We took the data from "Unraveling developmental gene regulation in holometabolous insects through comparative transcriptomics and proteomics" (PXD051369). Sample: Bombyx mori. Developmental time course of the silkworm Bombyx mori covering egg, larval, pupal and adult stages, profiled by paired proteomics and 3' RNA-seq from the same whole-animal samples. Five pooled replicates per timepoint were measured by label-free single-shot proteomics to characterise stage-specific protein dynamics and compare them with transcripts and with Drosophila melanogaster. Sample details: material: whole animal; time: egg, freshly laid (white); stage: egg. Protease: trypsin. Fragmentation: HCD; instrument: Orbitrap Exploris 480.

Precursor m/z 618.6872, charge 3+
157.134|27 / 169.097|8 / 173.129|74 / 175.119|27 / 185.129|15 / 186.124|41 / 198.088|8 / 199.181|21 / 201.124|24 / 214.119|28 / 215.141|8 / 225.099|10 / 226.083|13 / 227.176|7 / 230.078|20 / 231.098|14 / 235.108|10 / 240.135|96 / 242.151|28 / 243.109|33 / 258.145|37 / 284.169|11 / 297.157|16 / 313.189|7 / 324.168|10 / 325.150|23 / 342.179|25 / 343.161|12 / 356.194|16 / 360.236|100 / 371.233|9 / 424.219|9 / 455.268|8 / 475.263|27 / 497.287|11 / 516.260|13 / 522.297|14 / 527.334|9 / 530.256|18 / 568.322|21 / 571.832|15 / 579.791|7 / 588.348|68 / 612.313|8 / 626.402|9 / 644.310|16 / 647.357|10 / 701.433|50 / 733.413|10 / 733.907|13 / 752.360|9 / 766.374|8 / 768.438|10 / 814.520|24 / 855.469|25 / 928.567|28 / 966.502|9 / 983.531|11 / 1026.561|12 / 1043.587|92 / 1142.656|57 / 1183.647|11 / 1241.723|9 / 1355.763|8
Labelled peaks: 175.119 y1 | 1043.587 y8 | 522.297 y8(2+) | 1142.656 y9 | 571.832 y9(2+) | 1241.723 y10 | 1355.763 y11 | 258.145 b3 | 371.233 b4 | 1026.561 y8-NH3 | 733.413 y12-H2O(2+) | 733.907 y12-NH3(2+) | 240.135 b3-H2O | 313.189 internal NVV | 342.179 internal QNV | 356.194 internal IQN
Rank 1: GSIIQNVVNNLIIDK(cm)R
Confidence in the match: very low
Could also be: none close